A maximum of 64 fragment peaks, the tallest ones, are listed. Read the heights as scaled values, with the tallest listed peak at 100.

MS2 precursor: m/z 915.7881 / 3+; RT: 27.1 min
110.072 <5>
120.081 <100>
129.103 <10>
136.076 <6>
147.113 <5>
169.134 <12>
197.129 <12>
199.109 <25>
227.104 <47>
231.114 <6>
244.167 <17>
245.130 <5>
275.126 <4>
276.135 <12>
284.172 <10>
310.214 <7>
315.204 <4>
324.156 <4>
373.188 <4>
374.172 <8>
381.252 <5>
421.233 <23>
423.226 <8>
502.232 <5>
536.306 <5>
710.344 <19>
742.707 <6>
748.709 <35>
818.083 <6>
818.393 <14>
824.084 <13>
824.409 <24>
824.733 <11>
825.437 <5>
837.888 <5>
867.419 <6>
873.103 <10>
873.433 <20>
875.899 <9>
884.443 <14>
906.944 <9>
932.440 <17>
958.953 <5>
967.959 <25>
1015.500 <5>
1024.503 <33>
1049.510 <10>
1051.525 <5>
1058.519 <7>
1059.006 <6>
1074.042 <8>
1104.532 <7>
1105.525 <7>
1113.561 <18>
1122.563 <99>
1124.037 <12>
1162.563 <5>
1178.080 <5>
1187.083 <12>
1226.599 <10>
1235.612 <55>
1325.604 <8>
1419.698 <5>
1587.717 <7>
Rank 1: GAFPEPVLALDTDYRTDGKYDHHK (very high)
Elemental formula: C123H181N33O39 | Precursor error: +8.4 ppm | Explained intensity: 76% | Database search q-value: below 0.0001 | From protein: Formate dehydrogenase, alpha subunit, selenocysteine-containing (fdnG-2, Q728X0) | Location: 660-683 | Protein's organism: Nitratidesulfovibrio vulgaris | Measured neutral mass: 2744.342 Da
Peak assignments: {"147.113": "y1", "284.172": "y2", "421.233": "y3", "884.443": "y7", "1419.698": "y11", "710.344": "y11(2+)", "818.393": "y13(2+)", "875.899": "y14(2+)", "932.440": "y15(2+)", "967.959": "y16(2+)", "1024.503": "y17(2+)", "1074.042": "y18(2+)", "1122.563": "y19(2+)", "1187.083": "y20(2+)", "1235.612": "y21(2+)", "873.103": "y22(3+)", "276.135": "b3", "373.188": "b4", "502.232": "b5", "129.103": "y1-18", "867.419": "y7-17", "958.953": "y16-18(2+)", "1113.561": "y19-18(2+)", "1178.080": "y20-18(2+)", "1226.599": "y21-18(2+)", "1015.500": "b19-17(2+)", "169.134": "internal PV-28", "197.129": "internal PV", "199.109": "internal PE-28", "227.104": "internal PE", "245.130": "internal FP", "275.126": "internal HH", "310.214": "internal PVL", "324.156": "internal PEP", "374.172": "internal FPE", "381.252": "internal PVLA", "423.226": "internal PEPV", "110.072": "immonium H", "120.081": "immonium F", "136.076": "immonium Y", "873.433": "y22(3+) 13C"}

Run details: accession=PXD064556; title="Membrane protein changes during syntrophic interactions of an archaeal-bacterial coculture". Species in the dataset: Nitratidesulfovibrio vulgaris str. Hildenborough and Methanococcus maripaludis S2. Sample conditions: material: whole cells; medium: CCMA medium, anaerobic, 37 °C; time: stationary phase. Digestion enzyme: trypsin. Instrument: Orbitrap Exploris 480 (fragmentation by HCD).